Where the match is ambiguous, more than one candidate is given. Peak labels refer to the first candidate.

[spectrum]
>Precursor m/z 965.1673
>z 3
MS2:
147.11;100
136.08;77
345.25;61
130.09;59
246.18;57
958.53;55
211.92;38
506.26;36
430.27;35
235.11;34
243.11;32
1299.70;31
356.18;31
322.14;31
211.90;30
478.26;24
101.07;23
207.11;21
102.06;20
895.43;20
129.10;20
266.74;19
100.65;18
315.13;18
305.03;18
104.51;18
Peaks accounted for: Imm-Q = 101.07; Imm-E = 102.06; y1-H2O+ = 129.10; y1-NH3+ = 130.09; Imm-Y = 136.08; y1+ = 147.11; a2+ = 207.11; b2+ = 235.11; NQ internal = 243.11; y2+ = 246.18; ANE internal = 315.13; b3+ = 322.14; y3+ = 345.25; a5+ = 478.26; b5+ = 506.26; y8+ = 958.53; y11+ = 1299.70
Call: YASALFDIANESAQLNQVEEELIVVK [90%]
Monoisotopic mass: 2892.4757 Da | Mass error: +1.5 ppm | Cleavages seen: 8 of 25 | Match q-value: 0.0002 | Protein match: ATP synthase subunit delta (atpH, P37811) | Position in protein: 10-35 | Taxon: Bacillus subtilis

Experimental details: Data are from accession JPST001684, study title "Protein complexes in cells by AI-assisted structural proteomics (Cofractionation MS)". Source species: Bacillus subtilis subsp. subtilis str. 168. Sample details: strain: 168. Digestion: trypsin. Source instrument: Q Exactive.